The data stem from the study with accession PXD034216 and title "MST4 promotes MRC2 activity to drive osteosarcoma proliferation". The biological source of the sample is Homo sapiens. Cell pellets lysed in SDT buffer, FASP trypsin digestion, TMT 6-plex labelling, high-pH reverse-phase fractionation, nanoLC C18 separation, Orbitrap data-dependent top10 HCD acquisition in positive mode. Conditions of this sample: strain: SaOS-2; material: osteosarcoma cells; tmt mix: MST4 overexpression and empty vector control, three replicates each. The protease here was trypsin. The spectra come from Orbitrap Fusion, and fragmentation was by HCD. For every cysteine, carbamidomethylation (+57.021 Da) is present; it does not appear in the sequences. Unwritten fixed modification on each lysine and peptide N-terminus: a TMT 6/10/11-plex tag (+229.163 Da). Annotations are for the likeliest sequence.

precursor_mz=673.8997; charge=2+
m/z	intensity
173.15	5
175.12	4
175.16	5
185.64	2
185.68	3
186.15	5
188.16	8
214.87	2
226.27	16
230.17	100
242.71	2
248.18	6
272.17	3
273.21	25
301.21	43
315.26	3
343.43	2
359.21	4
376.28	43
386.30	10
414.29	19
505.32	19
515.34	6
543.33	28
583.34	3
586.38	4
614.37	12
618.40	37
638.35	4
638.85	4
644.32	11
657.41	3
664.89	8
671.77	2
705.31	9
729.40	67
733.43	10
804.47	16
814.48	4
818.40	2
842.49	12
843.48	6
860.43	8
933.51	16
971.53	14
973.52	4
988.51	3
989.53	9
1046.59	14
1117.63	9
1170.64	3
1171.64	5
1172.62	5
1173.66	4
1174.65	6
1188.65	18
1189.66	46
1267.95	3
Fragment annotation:
- cleaved tag, 230.17
- a1, 273.21
- b1, 301.21
- y1, 376.28
- a2, 386.30
- b2, 414.29
- y2, 505.32
- a3, 515.34
- b3, 543.33
- a4, 586.38
- b4, 614.37
- y3, 618.40
- p-H2O++, 664.89
- b5, 729.40
- y4, 733.43
- y5, 804.47
- y6, 933.51
- b7, 971.53
- y7, 1046.59
Peptide matches: {"AIEADIEK": "confident"}
Mods: only the fixed ones | Elemental formula: C54[13C]8H105N11[15N]2O19 | Calculated mass: 1345.7859 Da | Error: -0.8 ppm | Share of listed intensity explained: 66% | Bond coverage: 7 of 7 | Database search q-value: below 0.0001 | From protein: 5'-nucleotidase domain-containing protein 3 (NT5DC3, Q86UY8) | Neutral mass: 1345.785 Da